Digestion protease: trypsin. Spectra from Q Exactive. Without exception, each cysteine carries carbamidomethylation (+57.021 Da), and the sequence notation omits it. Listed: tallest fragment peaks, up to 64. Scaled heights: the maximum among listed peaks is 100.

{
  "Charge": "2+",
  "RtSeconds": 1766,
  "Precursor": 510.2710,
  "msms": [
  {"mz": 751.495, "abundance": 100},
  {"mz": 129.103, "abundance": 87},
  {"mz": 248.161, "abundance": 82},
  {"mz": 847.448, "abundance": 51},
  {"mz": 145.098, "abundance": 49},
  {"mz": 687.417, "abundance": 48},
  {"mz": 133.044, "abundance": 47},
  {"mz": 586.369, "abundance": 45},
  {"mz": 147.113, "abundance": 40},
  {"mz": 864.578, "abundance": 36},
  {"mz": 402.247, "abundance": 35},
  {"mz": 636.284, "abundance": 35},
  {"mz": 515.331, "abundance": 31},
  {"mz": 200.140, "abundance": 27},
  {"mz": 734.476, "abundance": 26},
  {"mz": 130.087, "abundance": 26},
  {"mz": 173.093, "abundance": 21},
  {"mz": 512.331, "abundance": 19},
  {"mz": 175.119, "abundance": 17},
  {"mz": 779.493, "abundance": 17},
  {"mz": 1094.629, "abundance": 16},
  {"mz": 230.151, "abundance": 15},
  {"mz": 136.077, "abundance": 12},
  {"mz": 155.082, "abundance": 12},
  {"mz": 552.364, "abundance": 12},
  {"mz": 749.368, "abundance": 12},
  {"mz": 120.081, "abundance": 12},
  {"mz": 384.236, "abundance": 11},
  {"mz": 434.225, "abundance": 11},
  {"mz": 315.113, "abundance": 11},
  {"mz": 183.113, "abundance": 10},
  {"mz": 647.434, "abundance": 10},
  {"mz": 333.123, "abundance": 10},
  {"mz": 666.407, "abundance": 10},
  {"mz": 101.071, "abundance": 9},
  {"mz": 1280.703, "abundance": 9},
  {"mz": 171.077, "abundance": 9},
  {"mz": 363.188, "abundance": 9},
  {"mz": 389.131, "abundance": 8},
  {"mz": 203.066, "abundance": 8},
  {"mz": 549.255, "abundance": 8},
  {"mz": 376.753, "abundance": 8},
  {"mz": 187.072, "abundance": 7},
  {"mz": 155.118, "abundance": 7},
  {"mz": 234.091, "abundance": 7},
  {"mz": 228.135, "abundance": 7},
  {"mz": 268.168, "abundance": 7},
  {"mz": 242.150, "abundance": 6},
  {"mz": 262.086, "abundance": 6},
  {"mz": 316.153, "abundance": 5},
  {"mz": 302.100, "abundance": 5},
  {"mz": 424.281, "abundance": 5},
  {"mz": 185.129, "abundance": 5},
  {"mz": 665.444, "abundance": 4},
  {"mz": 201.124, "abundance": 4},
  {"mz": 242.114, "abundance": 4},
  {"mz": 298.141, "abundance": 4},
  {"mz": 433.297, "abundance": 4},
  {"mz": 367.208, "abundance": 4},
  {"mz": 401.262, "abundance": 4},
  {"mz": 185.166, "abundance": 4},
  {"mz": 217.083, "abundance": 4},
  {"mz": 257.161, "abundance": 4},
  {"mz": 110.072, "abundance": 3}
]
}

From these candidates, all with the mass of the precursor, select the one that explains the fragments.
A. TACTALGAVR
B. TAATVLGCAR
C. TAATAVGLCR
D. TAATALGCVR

(A)
Matches among the b and y ions: 8 for A, 3 for B, 3 for C and 4 for D.

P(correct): 0.99
Annotated peaks: 847.45 is y8, 145.10 is a2, 687.42 is y7, 133.04 is Imm-C(cam), 586.37 is y6, 402.25 is y4, 515.33 is y5, 173.09 is b2, 175.12 is y1, 155.08 is b2-H2O, 315.11 is b3-H2O, 333.12 is b3, 242.15 is internal ALG, 257.16 is y2-NH3
Further peaks fit a co-eluting peptide: NLRKPGILSDADTK/3 at m/z 509.96, with 147.11 is y1, 228.14 is b2, 248.16 is y2, 363.19 is y3, 384.24 is b3, 434.23 is y4, 512.33 is b4, 549.26 is y5, 636.28 is y6, 666.41 is b6, 749.37 is y7, 779.49 is b7, 1094.63 is b10, 1280.70 is b12